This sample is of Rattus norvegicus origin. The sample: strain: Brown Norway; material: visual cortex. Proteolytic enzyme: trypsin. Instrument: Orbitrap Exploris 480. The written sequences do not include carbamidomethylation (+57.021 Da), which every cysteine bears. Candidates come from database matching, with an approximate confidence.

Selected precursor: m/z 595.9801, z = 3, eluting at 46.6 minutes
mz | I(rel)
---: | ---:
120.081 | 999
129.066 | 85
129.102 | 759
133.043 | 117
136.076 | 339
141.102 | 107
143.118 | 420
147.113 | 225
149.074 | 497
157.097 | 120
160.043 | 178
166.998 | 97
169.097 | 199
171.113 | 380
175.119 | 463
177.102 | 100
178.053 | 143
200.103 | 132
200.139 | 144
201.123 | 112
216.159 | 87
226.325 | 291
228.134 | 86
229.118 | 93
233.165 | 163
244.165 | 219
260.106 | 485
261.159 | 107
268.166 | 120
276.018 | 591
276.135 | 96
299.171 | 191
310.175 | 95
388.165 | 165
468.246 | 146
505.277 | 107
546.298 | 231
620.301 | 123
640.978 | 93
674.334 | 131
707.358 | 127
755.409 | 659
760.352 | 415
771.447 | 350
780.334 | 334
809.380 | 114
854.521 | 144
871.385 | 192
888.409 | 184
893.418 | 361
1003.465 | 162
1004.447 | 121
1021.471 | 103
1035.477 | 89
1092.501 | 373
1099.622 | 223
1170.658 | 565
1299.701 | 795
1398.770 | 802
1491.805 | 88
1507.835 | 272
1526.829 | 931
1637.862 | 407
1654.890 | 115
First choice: MQQVEASLQPETLRR
Posterior probability: 99%
Alternative assignments: n/a
Modifications: none
Molecular formula: C74H128N24O25S
Calculated mass: 1784.9203 Da
Precursor mass error: -1.0 ppm
Precursor neutral mass: 1784.918 Da
Peak labels: 175.119 y1+, 260.106 b2+, 388.165 b3+, 468.246 internal LQPE, 755.409 y13-NH3++, 771.447 y6+, 1099.622 y9+, 1170.658 y10+, 1299.701 y11+, 1398.770 y12+, 1526.829 y13+, 1637.862 y14-NH3+, 1654.890 y14+
Further peaks fit a co-eluting peptide: VAQLCDFNPK, charge 2, m/z 596.29; its peaks: 147.113 y1+, 171.113 b2+, 244.165 y2+, 299.171 b3+, 505.277 y4+, 620.301 y5+, 780.334 y6+, 893.418 y7+, 1021.471 y8+